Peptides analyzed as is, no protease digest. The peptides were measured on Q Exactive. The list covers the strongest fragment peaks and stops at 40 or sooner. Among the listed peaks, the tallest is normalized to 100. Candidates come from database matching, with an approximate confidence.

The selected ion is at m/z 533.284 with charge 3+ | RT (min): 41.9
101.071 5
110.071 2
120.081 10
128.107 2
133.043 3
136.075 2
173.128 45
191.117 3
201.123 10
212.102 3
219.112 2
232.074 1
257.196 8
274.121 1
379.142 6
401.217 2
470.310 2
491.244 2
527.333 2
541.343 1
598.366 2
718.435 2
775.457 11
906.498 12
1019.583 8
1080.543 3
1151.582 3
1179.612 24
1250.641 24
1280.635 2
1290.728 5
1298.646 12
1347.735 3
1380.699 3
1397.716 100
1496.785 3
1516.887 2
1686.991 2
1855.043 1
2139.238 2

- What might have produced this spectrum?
  TVFAC(cam)LMGKGMKRV (0.99)

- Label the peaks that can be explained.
  120.08  Imm-F
133.04  Imm-C(cam)
173.13  a2
191.12  int(FA-CO)
201.12  b2
219.11  int(FA)
232.07  int(AC(cam))
274.12  int(C(cam)L)
379.14  int(FAC(cam))
401.22  b4-H2O
718.44  y6
775.46  y7
906.50  y8
1019.58  y9
1179.61  y10
1250.64  y11
1380.70  y12-NH3
1397.72  y12
1496.79  y13